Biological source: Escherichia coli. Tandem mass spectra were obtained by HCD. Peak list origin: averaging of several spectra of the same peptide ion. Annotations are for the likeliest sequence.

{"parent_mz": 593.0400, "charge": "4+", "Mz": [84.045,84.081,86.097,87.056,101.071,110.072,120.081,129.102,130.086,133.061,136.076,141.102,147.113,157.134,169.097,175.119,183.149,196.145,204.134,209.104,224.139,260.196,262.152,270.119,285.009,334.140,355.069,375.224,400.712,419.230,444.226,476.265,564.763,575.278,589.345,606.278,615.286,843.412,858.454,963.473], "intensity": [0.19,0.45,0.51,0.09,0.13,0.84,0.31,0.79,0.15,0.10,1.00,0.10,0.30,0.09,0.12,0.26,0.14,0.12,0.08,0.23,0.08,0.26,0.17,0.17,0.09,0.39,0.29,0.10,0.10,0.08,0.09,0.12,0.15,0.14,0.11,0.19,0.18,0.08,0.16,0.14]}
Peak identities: y1 at 133.061 | y2 at 270.119 | y7 at 858.454 | b2 at 209.104 | b7++ at 400.712 | b8++ at 444.226 | b11-H2O++ at 564.763 | b12-H2O++ at 615.286 | internal-PLQH at 476.265 | internal-PLQHI at 589.345 | imm(Q-NH3) at 84.045 | imm(L/I) at 86.097 | imm(N) at 87.056 | imm(Q) at 101.071 | imm(H) at 110.072 | imm(Y) at 136.076
Interpretation: HAVIHNQSN[Deamidated]GSTYTPLQHIHN
Match probability: 0.85
Mods: deamidation on N9
Elemental formula: C102H153N33O33
Protein: 2-oxoglutarate dehydrogenase E1 component (sucA, P0AFG3)
Position in protein: 627-647